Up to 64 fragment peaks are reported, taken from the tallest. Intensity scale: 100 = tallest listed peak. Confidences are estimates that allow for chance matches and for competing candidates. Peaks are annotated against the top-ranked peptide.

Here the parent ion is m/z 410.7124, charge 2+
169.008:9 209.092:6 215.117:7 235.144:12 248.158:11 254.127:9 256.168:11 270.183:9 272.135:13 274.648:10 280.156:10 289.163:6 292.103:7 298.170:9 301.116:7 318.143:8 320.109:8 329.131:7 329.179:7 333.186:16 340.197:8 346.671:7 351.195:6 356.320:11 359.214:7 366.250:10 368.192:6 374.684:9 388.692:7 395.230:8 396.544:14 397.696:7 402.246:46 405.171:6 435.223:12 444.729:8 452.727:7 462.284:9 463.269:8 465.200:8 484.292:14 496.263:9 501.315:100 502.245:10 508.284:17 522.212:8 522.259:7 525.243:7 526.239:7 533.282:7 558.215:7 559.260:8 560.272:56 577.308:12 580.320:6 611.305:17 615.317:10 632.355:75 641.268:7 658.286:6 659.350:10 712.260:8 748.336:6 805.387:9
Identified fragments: 501.32 = y4; 632.36 = y5; 402.25 = y3; 484.29 = y4-NH3; 272.14 = y2-NH3; 320.11 = b3; 289.16 = y2
Plausible peptides: {"GMMVINR": "95%"}
Mods: none; Formula: C33H61N11O9S2; Monoisotopic mass: 819.4095 Da; Mass error: +0.9 ppm; Share of listed intensity explained: 32%; Cleavages seen: 4 of 6; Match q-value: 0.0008; Protein: Beta-xylanase (Cthe_0912, A3DDW7); Protein's organism: Acetivibrio thermocellus

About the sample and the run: Sample organism: Acetivibrio thermocellus DSM 2360. Experimental condition: strain: DSM 2360; material: secretome; medium: MTC medium with cellobiose. The digest was prepared with trypsin. Recorded on timsTOF HT.